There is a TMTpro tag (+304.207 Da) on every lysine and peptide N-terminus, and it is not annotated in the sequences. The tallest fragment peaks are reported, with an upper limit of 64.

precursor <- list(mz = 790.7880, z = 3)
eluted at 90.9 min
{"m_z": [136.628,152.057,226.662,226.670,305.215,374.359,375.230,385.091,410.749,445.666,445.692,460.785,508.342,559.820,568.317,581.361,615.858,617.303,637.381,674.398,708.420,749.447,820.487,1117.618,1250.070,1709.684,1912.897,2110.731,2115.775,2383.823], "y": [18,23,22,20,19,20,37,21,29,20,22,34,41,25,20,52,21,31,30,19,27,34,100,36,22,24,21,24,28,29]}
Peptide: LYPAAVDTIVAIMAEGK
P(correct): 90%
Modified residues: only the fixed ones | Chemical formula: C96[13C]14H182N20[15N]4O30S | Precursor mass error: -4.4 ppm | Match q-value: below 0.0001 | Protein match: Malignant T-cell-amplified sequence 1 (MCTS1, Q9ULC4) | Protein positions: 123-139 | Neutral mass: 2369.342 Da | Residues whose order the peaks leave open: L1-Y2, P3-A4, V6-M13, G16-K17
Matched peaks:
820.487,b_5
581.361,b_2
508.342,y_2
1117.618,b_8-18
749.447,b_4
637.381,y_3
708.420,y_4
305.215,intact tag

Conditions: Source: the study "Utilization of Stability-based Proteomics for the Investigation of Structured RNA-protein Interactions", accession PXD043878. Species sampled: Homo sapiens. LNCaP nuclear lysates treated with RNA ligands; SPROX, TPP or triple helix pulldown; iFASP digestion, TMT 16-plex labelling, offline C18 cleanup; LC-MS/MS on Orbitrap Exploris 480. The sample: strain: LNCaP; material: nuclear lysate. The peptides come from proteins digested with trypsin. Measured on Orbitrap Exploris 480 (HCD).